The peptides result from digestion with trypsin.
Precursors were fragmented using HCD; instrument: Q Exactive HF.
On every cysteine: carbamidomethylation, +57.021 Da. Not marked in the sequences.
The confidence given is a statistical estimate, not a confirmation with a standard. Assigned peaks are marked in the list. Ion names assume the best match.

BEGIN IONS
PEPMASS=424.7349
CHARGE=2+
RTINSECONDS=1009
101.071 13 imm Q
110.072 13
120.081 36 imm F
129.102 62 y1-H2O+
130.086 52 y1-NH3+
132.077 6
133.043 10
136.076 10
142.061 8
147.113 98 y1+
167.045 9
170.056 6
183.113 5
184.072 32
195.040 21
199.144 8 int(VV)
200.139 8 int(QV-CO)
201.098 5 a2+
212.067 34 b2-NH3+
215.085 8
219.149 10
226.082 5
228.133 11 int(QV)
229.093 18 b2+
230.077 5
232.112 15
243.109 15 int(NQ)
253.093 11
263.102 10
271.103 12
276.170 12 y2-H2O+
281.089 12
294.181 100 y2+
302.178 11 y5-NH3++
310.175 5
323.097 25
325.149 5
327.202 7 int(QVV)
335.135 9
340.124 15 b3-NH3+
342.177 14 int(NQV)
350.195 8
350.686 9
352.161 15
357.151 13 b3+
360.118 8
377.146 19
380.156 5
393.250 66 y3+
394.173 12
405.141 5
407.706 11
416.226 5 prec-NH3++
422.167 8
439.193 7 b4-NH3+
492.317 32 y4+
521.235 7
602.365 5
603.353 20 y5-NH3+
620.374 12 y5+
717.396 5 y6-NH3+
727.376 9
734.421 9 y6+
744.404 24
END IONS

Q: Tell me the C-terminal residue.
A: Lysine (K)

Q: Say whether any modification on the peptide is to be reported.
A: No modification to report.

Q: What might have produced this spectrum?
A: NNQVVFK [0.99]

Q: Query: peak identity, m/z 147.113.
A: You are looking at y1+ at m/z 147.113, which corresponds to the last residue (K), charge 1+.

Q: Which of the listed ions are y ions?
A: y1, y2, y3, y4, y5 and y6.

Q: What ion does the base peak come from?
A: m/z 294.181 corresponds to y2+, i.e. the last 2 residues (FK), charge 1+.

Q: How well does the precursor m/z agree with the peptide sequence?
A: Computed m/z 424.7349, giving +0.1 ppm error.